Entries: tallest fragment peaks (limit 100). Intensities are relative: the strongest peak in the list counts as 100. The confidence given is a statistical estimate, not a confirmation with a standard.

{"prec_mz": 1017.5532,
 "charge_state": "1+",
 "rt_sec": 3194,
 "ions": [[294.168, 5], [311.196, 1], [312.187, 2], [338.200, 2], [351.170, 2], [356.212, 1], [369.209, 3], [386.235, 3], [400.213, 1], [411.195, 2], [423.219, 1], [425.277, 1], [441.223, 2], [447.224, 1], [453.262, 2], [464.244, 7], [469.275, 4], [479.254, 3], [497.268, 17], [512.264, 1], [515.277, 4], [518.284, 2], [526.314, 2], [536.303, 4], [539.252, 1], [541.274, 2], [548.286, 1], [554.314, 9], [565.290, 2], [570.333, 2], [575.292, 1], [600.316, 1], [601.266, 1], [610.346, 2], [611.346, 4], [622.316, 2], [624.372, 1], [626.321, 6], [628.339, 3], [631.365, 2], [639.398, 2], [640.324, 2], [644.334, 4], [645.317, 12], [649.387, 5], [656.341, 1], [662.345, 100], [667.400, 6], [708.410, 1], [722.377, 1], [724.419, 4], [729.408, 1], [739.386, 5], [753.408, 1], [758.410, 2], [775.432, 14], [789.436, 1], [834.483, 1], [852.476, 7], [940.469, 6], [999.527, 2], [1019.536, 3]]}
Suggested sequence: EIIPTLGQF (high, 99%)
Modifications: none
Chemical formula: C48H76N10O14
Monoisotopic mass: 1016.5542 Da
Cleavages seen: 7 of 8
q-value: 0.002
Protein match: Versican core protein (VCAN, P13611)
Protein positions: 2736-2744
Organism: Homo sapiens
Neutral mass: 1016.546 Da
Stretches of unproven order: E1-I2
Ion assignments: [(351.170, "y3"), (464.244, "y4"), (565.290, "y5"), (662.345, "y6"), (775.432, "y7"), (356.212, "b3"), (453.262, "b4"), (554.314, "b5"), (667.400, "b6"), (724.419, "b7"), (852.476, "b8"), (447.224, "y4-NH3"), (644.334, "y6-H2O"), (645.317, "y6-NH3"), (758.410, "y7-NH3"), (536.303, "b5-H2O"), (649.387, "b6-H2O"), (834.483, "b8-H2O"), (425.277, "a4"), (526.314, "a5"), (639.398, "a6"), (999.527, "prec-H2O"), (312.187, "IPT internal"), (369.209, "PTLG internal"), (400.213, "TLGQ internal"), (497.268, "PTLGQ internal")]

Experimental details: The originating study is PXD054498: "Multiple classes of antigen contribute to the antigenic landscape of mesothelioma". Biological source: Homo sapiens. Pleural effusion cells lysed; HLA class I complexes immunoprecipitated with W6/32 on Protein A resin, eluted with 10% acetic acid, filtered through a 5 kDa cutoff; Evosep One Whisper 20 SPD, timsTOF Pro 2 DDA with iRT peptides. Experimental condition: material: pleural effusion cells; clinical group: epithelioid malignant pleural mesothelioma; extract: HLA class I peptides (W6/32 immunoprecipitation). Peptides analyzed as is, no protease digest. MS instrument: Bruker Daltonics timsTOF series.